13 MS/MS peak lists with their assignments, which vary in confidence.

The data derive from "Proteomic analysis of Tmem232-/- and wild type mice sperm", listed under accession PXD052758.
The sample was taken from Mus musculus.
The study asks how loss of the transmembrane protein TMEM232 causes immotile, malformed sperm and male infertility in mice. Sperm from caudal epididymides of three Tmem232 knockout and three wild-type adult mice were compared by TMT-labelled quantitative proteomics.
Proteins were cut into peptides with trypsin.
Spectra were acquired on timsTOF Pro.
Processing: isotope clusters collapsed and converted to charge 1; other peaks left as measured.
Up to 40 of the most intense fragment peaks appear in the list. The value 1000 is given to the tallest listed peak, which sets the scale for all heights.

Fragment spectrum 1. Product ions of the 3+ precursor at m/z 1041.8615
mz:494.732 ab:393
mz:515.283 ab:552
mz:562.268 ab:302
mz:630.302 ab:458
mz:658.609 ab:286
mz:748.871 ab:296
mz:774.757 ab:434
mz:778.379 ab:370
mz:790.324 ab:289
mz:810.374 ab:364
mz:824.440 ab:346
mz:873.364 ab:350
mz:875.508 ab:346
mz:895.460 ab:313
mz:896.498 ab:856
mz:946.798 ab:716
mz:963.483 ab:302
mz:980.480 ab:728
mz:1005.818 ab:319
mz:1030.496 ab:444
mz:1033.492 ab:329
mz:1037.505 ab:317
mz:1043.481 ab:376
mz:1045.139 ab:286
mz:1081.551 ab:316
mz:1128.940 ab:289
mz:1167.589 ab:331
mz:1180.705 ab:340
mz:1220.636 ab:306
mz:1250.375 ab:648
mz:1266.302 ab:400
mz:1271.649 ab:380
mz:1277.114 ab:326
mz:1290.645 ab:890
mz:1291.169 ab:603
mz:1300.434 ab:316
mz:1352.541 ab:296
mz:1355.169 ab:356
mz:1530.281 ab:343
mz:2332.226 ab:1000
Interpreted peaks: none made
ID: unassigned

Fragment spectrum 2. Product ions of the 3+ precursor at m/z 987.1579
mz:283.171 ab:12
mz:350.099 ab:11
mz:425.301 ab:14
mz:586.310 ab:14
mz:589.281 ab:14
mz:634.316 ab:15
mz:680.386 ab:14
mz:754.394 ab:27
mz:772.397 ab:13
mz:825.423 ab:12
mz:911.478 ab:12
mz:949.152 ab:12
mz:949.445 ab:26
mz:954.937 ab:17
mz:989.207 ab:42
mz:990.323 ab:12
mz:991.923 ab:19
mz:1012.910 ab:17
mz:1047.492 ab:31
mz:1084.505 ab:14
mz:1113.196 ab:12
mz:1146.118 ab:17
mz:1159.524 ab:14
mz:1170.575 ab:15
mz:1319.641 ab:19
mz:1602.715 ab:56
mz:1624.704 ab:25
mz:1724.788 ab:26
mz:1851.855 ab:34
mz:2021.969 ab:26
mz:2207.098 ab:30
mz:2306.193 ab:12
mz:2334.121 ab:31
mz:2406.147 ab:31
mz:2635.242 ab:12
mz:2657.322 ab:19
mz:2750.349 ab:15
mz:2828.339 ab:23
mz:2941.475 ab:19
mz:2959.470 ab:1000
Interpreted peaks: 954.94: y17++; 2021.97: y18; 2406.15: y22; 754.39: b7; 2657.32: b25; 2828.34: y26-H2O; 2959.47: precursor
ID: LPLTEAELALIATPPEDSDMASLQQQR, carrying a sodium ion in place of a proton (+21.982 Da) at an undetermined site
Assignment confidence: 35%
Not ruled out: -

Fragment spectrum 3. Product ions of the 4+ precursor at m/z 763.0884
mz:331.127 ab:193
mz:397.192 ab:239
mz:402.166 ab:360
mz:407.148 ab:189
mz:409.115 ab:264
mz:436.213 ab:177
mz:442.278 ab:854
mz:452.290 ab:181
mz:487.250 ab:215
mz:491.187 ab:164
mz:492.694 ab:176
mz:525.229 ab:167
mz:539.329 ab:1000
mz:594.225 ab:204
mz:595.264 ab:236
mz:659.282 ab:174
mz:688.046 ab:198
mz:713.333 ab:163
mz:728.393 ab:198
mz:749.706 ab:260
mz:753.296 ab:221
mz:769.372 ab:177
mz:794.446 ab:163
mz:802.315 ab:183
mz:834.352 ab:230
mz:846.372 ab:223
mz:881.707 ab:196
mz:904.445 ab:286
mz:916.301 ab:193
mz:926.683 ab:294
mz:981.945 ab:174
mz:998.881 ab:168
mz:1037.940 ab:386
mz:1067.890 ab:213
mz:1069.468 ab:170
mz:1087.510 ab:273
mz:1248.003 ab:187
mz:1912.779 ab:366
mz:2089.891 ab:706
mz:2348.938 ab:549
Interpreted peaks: 442.28: y4; 539.33: y5; 904.45: y8; 1037.94: y18++; 1087.51: y19++; 331.13: b4; 402.17: b5
ID: SGDAAIVDM(ox)VPGKPMC(cam)VESFSDYPPLGR, carrying a calcium ion in place of two protons (+37.947 Da) at an undetermined site
Assignment confidence: 30%
Not ruled out: SGDAAIVDMVP(ox)GKPMC(cam)VESFSDYPPLGR, carrying a calcium ion in place of two protons (+37.947 Da) at an undetermined site [5%]
Too few site-determining ions to place the modification firmly.

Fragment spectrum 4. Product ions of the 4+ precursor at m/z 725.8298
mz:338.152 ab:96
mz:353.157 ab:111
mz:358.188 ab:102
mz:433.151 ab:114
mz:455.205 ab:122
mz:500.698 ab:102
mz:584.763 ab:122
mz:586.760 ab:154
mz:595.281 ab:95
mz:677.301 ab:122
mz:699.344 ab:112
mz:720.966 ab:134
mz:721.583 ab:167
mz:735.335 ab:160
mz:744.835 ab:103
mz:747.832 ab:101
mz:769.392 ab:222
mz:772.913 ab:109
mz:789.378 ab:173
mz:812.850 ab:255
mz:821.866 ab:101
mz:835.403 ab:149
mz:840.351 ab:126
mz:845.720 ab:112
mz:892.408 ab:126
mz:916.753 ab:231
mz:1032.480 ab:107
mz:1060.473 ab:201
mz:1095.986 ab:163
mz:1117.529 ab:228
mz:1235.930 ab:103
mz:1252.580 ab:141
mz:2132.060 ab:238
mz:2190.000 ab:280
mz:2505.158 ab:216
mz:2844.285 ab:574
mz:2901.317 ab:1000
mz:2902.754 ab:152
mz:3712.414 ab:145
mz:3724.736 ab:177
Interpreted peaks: 1117.53: y9; 747.83: b16++; 892.41: b19++; 812.85: b17-NH3++; 721.58: precursor-NH3++++
ID: GPN(deam)GASAGVAAQHSQC(cam)FAAWYGHC(cam)PGLK
Assignment confidence: 25%
Not ruled out: GPNGASAGVAAQ(deam)HSQC(cam)FAAWYGHC(cam)PGLK [15%]; GPNGASAGVAAQHSQ(deam)C(cam)FAAWYGHC(cam)PGLK [10%]
Too few site-determining ions to place the modification firmly.

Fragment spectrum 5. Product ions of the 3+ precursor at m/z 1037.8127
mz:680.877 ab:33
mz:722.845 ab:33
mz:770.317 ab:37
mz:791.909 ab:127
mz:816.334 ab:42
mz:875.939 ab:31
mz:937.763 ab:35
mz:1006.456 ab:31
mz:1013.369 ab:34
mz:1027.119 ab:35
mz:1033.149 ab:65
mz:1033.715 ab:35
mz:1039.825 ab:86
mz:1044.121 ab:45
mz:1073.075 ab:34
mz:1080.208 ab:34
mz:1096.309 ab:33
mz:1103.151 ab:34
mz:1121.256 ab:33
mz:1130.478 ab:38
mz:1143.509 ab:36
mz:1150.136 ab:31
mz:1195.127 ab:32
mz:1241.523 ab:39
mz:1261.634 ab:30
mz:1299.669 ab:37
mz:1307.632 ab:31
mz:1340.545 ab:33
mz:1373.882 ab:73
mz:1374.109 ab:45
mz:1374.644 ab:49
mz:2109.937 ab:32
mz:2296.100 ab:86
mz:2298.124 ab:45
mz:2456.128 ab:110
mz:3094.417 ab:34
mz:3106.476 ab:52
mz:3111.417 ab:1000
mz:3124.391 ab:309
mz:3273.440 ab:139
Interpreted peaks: 1299.67: y10; 791.91: y13++; 2296.10: y20; 2456.13: y21; 816.33: b7; 2109.94: b19-NH3; 3111.42: precursor
ID: NQQEGVC(cam)PEGSIDN(deam)SPVKWC(cam)ALSHLER
Assignment confidence: 55%
Not ruled out: -

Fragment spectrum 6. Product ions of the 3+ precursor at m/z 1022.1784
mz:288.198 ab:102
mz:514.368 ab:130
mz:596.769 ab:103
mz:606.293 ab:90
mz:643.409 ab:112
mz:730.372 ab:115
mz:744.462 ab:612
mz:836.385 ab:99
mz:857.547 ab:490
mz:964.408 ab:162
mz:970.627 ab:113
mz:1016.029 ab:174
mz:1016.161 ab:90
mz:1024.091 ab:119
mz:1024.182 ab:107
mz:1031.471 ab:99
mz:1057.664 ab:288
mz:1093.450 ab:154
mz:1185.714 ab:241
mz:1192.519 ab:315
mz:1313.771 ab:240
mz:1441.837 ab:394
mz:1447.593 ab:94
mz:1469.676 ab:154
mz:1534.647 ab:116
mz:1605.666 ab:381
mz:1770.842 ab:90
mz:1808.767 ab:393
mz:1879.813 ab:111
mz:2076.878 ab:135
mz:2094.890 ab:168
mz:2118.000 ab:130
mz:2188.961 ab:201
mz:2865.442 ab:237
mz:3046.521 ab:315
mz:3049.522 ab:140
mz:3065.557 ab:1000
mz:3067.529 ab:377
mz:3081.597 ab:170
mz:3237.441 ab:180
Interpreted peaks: 288.20: y2; 514.37: y4; 643.41: y5; 744.46: y6; 857.55: y7; 970.63: y8; 1057.66: y9; 1185.71: y10; 1313.77: y12; 1441.84: y13; 606.29: b5; 964.41: b8; 1093.45: b9; 1192.52: b10; 1808.77: b17; 1879.81: b18; 2094.89: b20; 1447.59: b13-H2O; 1534.65: b14-H2O; 1605.67: b15-H2O; 2076.88: b20-H2O; 1016.16: precursor-H2O+++
ID: M(ox)VT(-h2o)LYDNEEVGSESAQGAQSLLTELILR
Assignment confidence: 40%
Not ruled out: M(ox)VTLYD(-h2o)NEEVGSESAQGAQSLLTELILR [25%]; M(ox)VTLYDNE(-h2o)EVGSESAQGAQSLLTELILR [15%]
Too few site-determining ions to place the modification firmly.

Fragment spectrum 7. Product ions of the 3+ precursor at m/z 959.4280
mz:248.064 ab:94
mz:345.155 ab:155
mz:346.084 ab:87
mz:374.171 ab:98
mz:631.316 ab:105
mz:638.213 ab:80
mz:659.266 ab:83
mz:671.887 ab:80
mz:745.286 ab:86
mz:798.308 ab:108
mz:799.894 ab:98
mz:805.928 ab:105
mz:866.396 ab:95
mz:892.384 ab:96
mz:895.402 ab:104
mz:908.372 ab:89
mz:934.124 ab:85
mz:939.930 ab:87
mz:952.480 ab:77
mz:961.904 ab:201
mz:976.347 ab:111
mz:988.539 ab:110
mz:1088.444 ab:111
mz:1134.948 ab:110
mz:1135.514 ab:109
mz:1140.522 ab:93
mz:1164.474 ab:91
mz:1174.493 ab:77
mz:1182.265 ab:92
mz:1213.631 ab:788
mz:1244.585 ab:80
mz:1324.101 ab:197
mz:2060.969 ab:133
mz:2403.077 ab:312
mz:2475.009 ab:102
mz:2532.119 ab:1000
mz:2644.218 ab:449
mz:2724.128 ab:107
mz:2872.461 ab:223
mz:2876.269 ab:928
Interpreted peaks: 988.54: y8; 1213.63: y10; 2060.97: y17; 2403.08: y21; 2532.12: y22; 345.16: b3; 976.35: b9; 798.31: b8-H2O; 2876.27: precursor
ID: AC(cam)IEN(-nh3)GTSC(cam)IDIC(cam)GEPQFLELMHAK
Assignment confidence: 35%
Not ruled out: -

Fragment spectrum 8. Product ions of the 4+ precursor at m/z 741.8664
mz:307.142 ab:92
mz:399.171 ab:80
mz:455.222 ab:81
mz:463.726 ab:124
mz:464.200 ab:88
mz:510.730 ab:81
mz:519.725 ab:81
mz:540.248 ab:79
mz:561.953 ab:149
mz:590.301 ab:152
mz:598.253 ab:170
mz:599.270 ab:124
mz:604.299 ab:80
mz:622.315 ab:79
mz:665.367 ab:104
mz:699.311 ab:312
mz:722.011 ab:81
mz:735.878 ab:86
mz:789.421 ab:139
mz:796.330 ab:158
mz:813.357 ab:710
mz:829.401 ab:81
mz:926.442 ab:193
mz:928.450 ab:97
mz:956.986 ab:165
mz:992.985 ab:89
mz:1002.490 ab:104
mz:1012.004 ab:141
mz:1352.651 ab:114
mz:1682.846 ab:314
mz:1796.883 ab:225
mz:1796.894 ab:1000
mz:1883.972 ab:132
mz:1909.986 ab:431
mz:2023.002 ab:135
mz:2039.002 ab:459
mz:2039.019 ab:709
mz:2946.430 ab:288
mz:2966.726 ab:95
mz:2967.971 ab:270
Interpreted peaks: 307.14: y2; 699.31: y5; 813.36: y6; 926.44: y7; 463.73: y7++; 1682.85: b15; 1796.89: b16; 1909.99: b17; 2039.02: b18; 796.33: y6-NH3; 519.73: y8-NH3++; 1352.65: b12-NH3
ID: YKGNVEHKN(deam)GQLVVDNLEINTYQC(cam)K
Assignment confidence: 65%
Not ruled out: YKGN(deam)VEHKNGQLVVDNLEINTYQC(cam)K [10%]; YKGNVEHKNGQLVVDN(deam)LEINTYQC(cam)K [5%]
Too few site-determining ions to place the modification firmly.

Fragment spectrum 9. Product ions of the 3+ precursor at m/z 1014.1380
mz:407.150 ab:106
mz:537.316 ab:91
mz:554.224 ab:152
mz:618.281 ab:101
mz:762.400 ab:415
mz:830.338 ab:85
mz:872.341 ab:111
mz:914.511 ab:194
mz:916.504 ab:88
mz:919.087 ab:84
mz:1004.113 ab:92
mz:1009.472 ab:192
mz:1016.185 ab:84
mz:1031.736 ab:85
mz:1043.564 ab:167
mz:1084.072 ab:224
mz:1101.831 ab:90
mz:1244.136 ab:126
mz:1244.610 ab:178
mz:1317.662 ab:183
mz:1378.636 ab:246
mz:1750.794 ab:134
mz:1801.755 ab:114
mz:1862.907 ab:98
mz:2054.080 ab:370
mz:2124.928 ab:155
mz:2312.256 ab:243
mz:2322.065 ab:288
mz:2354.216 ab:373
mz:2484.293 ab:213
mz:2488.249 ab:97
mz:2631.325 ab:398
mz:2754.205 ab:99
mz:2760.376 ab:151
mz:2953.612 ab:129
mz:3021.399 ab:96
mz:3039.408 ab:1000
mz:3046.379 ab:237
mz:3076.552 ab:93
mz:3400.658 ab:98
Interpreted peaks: 762.40: y6; 2322.07: y20; 618.28: b6; 1378.64: b14
ID: VSVM(ox)ANTPSGPVEAFDFAEYQPELFEK with a sodium ion in place of a proton (+21.982 Da); the site is not settled
Assignment confidence: 35%
Not ruled out: -

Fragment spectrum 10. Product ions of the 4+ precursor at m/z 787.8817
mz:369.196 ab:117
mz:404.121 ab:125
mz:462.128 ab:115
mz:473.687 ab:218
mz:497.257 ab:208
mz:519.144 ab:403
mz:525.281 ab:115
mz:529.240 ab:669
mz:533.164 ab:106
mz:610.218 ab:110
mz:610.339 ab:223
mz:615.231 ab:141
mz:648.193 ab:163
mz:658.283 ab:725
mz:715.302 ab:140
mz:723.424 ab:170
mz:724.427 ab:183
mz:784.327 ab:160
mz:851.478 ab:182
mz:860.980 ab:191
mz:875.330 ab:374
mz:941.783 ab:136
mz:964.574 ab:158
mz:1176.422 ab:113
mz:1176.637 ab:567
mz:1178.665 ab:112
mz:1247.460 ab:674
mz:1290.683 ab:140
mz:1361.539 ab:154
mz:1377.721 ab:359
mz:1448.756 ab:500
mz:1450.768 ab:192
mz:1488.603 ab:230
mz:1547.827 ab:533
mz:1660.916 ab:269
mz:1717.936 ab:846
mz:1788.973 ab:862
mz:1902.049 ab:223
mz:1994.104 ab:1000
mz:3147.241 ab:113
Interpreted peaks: 369.20: y3; 497.26: y4; 610.34: y5; 723.42: y6; 851.48: y7; 964.57: y8; 1176.64: y10; 1290.68: y11; 1377.72: y12; 1448.76: y13; 1547.83: y14; 1660.92: y15; 1717.94: y16; 1788.97: y17; 1902.05: y18; 529.24: b5; 658.28: b6; 715.30: b7; 875.33: b8; 1176.42: b11; 1247.46: b12; 1488.60: b15; 404.12: internal GC(cam)AD; 462.13: internal C(cam)ADD
ID: M(ox)VNS(-h2o)VEGC(cam)ADDALAGLVASNPDLQLLQGHR
Assignment confidence: 45%
Not ruled out: M(ox)VNSVE(-h2o)GC(cam)ADDALAGLVASNPDLQLLQGHR [30%]
Too few site-determining ions to place the modification firmly.

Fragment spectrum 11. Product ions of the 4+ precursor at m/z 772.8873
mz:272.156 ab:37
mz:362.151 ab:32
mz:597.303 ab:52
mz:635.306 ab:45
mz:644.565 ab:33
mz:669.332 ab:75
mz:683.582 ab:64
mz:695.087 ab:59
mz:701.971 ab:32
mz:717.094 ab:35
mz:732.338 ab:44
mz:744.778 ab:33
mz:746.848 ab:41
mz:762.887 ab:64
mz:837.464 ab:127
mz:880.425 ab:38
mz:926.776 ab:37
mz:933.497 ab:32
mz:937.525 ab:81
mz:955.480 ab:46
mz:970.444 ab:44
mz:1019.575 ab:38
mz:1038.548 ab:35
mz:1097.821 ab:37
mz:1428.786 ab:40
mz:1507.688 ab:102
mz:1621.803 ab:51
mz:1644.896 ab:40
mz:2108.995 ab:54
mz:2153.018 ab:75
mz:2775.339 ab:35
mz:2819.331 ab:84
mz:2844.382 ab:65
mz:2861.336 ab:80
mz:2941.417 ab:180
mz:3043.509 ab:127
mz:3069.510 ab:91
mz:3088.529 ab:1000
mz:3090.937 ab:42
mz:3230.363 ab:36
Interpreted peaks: 937.53: y9; 1038.55: y10; 2153.02: y20; 2775.34: y25; 837.46: b7; 635.31: b17+++; 2844.38: y26-H2O; 1019.58: b9-H2O; 3088.53: precursor
ID: LLSHC(cam)LLVTLASHHPADFTPAVHASLDK, carrying a calcium ion in place of two protons (+37.947 Da) at an undetermined site
Assignment confidence: 40%
Not ruled out: -

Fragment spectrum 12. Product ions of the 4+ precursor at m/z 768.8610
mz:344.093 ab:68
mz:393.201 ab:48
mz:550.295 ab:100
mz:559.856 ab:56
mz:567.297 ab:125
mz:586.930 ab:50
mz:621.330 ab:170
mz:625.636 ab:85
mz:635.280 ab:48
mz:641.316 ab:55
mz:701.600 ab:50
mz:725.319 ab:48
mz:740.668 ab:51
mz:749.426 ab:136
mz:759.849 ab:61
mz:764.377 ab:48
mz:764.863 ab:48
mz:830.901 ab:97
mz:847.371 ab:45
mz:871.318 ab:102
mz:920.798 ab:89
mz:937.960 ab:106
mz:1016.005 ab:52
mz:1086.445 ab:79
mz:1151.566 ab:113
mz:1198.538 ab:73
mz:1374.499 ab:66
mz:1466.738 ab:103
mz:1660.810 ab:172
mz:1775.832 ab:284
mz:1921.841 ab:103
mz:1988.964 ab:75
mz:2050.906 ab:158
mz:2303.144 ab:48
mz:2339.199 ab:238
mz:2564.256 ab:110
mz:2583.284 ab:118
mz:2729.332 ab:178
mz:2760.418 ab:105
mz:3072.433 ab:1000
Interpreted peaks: 550.30: y5; 621.33: y6; 749.43: y7; 1151.57: y10; 1466.74: y13; 1660.81: y15; 830.90: y15++; 1775.83: y16; 937.96: y17++; 625.64: y17+++; 2339.20: y21; 2729.33: y24; 344.09: b3; 871.32: b7; 1198.54: b10; 847.37: b15++; 1921.84: b17; 2050.91: b18; 567.30: y10-H2O++; 2564.26: y23-H2O; 3072.43: precursor
ID: C(pyrocam)EAFGWHTIIVDGHSVEELC(cam)KAFGQAK
Assignment confidence: 70%
Not ruled out: -

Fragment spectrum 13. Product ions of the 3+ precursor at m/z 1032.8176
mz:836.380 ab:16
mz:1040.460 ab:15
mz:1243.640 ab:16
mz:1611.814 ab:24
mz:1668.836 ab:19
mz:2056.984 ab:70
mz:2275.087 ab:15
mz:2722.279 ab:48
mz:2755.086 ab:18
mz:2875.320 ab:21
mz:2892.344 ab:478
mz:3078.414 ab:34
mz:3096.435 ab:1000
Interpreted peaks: 1243.64: y11; 1611.81: y15; 1668.84: y16; 2056.98: y20; 2722.28: y27; 2892.34: y29; 1040.46: b11; 2875.32: y29-NH3; 3096.44: precursor
ID: GFP(ox)GP(ox)P(ox)GPDGLP(ox)GSMGPP(ox)GTP(ox)SVDHGFLVTR
Assignment confidence: 35%
Not ruled out: -